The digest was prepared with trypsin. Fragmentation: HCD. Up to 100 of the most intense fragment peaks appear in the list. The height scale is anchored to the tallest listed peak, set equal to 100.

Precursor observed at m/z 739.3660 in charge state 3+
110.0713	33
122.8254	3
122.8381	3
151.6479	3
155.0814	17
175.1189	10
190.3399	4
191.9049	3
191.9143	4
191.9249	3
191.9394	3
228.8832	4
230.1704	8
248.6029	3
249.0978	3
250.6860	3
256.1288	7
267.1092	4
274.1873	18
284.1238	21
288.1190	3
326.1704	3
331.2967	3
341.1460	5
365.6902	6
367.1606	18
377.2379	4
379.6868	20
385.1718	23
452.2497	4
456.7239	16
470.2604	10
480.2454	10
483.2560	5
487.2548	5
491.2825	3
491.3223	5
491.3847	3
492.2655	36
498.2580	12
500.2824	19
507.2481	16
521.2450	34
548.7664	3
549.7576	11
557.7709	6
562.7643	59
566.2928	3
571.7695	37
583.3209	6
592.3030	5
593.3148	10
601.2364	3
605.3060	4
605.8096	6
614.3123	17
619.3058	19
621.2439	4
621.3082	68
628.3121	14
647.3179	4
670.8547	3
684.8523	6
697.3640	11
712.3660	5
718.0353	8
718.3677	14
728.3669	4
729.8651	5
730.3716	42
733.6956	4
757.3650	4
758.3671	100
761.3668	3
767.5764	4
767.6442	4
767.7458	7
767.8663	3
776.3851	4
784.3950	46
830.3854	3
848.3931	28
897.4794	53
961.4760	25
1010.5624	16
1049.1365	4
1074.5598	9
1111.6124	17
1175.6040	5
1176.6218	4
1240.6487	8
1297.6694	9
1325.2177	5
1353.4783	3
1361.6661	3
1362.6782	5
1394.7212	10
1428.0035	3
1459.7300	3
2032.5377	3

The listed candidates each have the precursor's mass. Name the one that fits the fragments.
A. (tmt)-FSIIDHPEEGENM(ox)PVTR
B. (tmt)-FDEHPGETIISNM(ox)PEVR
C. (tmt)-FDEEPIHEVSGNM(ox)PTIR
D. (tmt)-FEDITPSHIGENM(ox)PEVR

(tmt)-FDEHPGETIISNM(ox)PEVR, candidate B.

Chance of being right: 0.99
Fragment assignments: immonium H 110.0713, int PG 155.0814, y1 175.1189, tag ion 230.1704, int EH-18 249.0978, int EH 267.1092, y2 274.1873, int PGE 284.1238, int GET 288.1190, int PEV 326.1704, b1 377.2379, b4^2 379.6868, int PGET 385.1718, b6^2 456.7239, y4-17 483.2560, b2 492.2655, int PGETI 498.2580, y4 500.2824, b7^2 521.2450, b8-18^2 562.7643, b8^2 571.7695, y5-64 583.3209, a3 593.3148, b9-18^2 619.3058, b3 621.3082, b9^2 628.3121, y5 647.3179, b10^2 684.8523, y6-64 697.3640, p-64^3 718.0353, p-64^3 isotope 718.3677, b11^2 728.3669, y13^2 729.8651, a4 730.3716, p-17^3 733.6956, b4 758.3671, y6 761.3668, b12-18^2 776.3851, y7-64 784.3950, y7-18 830.3854, y7 848.3931, y8-64 897.4794, y8 961.4760, y9-64 1010.5624, y9 1074.5598, y10-64 1111.6124, y10 1175.6040, y11-64 1240.6487, y12-64 1297.6694, y12 1361.6661, y12 isotope 1362.6782, y13-64 1394.7212